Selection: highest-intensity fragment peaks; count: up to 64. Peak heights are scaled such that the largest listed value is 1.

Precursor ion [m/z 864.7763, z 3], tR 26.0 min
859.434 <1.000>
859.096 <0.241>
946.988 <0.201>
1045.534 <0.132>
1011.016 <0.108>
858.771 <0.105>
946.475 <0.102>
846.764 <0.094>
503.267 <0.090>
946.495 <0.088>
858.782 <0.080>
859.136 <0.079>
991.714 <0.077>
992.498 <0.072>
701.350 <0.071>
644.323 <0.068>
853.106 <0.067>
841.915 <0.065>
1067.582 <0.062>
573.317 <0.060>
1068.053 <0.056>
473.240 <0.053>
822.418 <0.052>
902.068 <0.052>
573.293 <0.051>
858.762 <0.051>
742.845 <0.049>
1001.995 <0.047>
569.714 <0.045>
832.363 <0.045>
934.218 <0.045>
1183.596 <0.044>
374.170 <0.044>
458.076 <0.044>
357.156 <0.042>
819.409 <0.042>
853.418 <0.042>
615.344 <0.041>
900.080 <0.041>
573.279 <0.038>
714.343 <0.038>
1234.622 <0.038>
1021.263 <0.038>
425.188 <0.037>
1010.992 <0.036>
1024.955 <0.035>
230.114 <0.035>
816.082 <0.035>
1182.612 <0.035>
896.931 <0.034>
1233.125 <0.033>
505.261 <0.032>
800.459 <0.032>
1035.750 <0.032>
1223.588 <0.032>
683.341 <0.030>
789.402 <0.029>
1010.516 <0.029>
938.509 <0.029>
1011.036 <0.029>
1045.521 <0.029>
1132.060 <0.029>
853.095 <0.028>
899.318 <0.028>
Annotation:
ion	m/z
y4	503.267
y7	800.459
y11(2+)	615.344
y17(2+)	946.495
y18(2+)	1010.516
b2	230.114
b5	573.293
b6	701.350
b11	1234.622
b16(2+)	896.931
b19(2+)	1045.534
b22(2+)	1223.588
y18-NH3(2+)	1001.995
b6-H2O	683.341
p-H2O(3+)	858.771
p-NH3(3+)	859.096
Possible peptides: {"QTTELQPLHGEESRADIAIPMQK": "90%"}
Calculated mass: 2591.3014 Da
Precursor mass error: +2.2 ppm
Bond coverage: 8 of 22
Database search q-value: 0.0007

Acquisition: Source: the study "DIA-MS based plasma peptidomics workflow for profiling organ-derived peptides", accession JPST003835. In terms of species, the sample is from Mus musculus. Protease treatment was omitted before the peptides were measured. The spectra were recorded on timsTOF HT.